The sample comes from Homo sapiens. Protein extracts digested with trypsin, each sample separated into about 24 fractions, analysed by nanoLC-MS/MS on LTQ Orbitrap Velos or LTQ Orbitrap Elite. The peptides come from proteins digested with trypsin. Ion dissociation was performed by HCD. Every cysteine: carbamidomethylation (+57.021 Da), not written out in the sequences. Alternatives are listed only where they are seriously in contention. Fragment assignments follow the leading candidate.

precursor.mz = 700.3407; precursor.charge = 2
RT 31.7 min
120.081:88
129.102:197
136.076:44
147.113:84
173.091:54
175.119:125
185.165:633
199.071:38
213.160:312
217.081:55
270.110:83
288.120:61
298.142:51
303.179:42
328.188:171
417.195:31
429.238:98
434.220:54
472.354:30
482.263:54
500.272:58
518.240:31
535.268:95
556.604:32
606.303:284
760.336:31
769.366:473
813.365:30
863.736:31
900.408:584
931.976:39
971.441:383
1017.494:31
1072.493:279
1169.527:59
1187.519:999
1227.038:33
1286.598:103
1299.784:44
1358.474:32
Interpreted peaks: {"175.12": "y1 +R", "303.18": "y2 +Q", "434.22": "y3 +M", "535.27": "y4 +T", "606.30": "y5 +A", "769.37": "y6 +Y", "900.41": "y7 +M", "971.44": "y8 +A", "1072.49": "y9 +T", "1187.52": "y10 +D", "1286.60": "y11 +V", "213.16": "b2 +LV", "328.19": "b3 +D", "429.24": "b4 +T", "500.27": "b5 +A", "417.20": "y3-NH3", "518.24": "y4-NH3", "482.26": "b5-H2O", "185.17": "a2", "173.09": "internal TA", "199.07": "internal DT-H2O", "217.08": "internal DT", "270.11": "internal DTA-H2O", "288.12": "internal DTA", "136.08": "imm. Y"}
Rank 1: LVDTAMYATMQR 99%
Precursor error: +2.3 ppm
Matched intensity: 86%
From protein: Thyroid peroxidase (TPO, P07202)
Residues: 49-60
Neutral mass: 1398.667 Da
Stretches of unproven order: none